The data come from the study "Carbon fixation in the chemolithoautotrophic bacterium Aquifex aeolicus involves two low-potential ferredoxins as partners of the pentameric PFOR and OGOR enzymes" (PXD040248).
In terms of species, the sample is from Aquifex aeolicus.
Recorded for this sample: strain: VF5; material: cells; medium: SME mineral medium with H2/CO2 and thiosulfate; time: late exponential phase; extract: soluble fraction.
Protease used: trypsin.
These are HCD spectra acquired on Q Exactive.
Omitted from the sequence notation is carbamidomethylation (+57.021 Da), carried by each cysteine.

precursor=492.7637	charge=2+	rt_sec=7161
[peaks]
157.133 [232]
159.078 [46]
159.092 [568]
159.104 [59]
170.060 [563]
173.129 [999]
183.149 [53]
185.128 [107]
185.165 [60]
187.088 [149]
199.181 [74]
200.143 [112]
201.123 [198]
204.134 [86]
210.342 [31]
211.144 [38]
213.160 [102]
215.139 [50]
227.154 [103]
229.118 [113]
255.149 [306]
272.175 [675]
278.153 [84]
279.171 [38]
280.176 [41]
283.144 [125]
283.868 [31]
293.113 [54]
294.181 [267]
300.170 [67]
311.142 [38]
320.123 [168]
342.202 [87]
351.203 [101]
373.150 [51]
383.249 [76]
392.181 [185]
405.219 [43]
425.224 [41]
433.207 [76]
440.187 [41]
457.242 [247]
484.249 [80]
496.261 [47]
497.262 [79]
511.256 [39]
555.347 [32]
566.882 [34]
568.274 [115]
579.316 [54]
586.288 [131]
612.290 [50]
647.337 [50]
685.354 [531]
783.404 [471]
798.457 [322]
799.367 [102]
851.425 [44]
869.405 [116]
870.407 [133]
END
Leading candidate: WIVEYFK 99%
Modified residues: none
Chemical formula: C51H69N9O11
Mass error: +1.2 ppm
Backbone bonds with an ion: 4 of 6
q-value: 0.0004
Protein: Ribonucleoside-diphosphate reductase subunit beta (nrdB, O67475)
Observed mass: 983.513 Da
Ions assigned: 294.181 [y2], 457.242 [y3], 586.288 [y4], 685.354 [y5], 300.170 [b2], 568.274 [y4-H2O], 272.175 [a2], 484.249 [precursor-NH3^2], 342.202 [int(IVE)], 392.181 [int(VEY)], 159.092 [imm(W)]